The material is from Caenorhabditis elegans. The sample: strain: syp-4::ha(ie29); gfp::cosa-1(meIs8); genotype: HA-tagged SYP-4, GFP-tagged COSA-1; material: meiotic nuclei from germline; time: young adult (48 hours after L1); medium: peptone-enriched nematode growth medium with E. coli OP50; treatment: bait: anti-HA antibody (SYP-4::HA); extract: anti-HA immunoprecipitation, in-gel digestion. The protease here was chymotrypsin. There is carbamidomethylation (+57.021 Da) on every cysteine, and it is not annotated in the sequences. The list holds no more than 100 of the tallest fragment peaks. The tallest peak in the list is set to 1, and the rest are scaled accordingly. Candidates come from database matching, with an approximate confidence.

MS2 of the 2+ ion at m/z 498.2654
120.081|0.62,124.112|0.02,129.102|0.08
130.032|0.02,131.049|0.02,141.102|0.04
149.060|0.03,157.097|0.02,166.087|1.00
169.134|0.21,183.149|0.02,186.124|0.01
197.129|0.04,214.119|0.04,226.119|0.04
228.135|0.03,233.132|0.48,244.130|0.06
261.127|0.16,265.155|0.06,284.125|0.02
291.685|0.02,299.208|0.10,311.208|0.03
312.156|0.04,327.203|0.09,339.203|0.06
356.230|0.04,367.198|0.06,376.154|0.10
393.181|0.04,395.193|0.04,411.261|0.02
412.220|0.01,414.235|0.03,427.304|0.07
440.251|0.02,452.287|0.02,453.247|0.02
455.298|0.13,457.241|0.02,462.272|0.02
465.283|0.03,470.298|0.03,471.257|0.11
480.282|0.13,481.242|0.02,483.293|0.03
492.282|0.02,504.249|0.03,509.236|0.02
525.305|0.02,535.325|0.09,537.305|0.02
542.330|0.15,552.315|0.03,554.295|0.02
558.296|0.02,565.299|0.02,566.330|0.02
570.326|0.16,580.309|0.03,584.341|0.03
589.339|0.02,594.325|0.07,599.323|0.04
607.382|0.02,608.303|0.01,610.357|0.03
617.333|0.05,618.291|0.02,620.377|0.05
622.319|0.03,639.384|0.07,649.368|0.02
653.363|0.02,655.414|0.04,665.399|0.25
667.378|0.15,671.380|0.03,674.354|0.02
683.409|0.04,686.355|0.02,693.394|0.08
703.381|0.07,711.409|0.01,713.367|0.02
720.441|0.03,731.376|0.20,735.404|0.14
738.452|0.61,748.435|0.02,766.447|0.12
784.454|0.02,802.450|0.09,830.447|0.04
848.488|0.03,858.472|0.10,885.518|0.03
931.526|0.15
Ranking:
1) M[Oxidation]LDKLGGVF - 0.99
Explained intensity: 51% | Cleavages seen: 8 of 8 | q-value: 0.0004 | Precursor neutral mass: 994.516 Da
Labelled peaks:
immonium F	120.081
y1	166.087
b2-CH4SO	197.129
internal GGV	214.119
internal LGG	228.135
a2	233.132
b2	261.127
y2	265.155
internal KLG	299.208
b3-CH4SO	312.156
internal LGGV	327.203
internal KLGG	356.230
b3	376.154
internal DKLG	414.235
b4-CH4SO	440.251
internal LDKL	470.298
y5	492.282
b4	504.249
a5	589.339
b5-H2O	599.323
b6-CH4SO	610.357
b5	617.333
y6	620.377
b7-CH4SO	667.378
b6	674.354
a7	703.381
b7-H2O	713.367
b7	731.376
y7	735.404
b8-CH4SO	766.447
a8	802.450
b8	830.447
y8	848.488